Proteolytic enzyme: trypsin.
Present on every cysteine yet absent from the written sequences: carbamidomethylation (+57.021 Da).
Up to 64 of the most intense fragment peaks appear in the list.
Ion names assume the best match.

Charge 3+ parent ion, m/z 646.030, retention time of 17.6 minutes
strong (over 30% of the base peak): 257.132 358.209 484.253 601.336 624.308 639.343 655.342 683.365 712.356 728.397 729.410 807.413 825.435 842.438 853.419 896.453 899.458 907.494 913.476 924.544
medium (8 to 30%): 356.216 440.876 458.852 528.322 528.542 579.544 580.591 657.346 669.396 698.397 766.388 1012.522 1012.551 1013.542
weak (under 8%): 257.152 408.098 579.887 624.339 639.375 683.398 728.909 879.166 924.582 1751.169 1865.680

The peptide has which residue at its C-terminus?
Lysine [K].

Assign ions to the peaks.
y3 +NPK: 358.209
y5 +GI: 528.322
y6 +E: 657.346
y7 +A: 728.397
y8 +N: 842.438
y9 +A: 913.476
y10 +V: 1012.551
b4: 484.253
b6 +LD: 712.356
b7 +I: 825.435
y6-H2O: 639.343
y9-NH3: 896.453
b8-NH3: 907.494

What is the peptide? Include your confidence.
QQQVLDIVVANAEGINPK, very high

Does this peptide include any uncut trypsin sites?
There are none.

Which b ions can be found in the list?
b4, b6 and b7.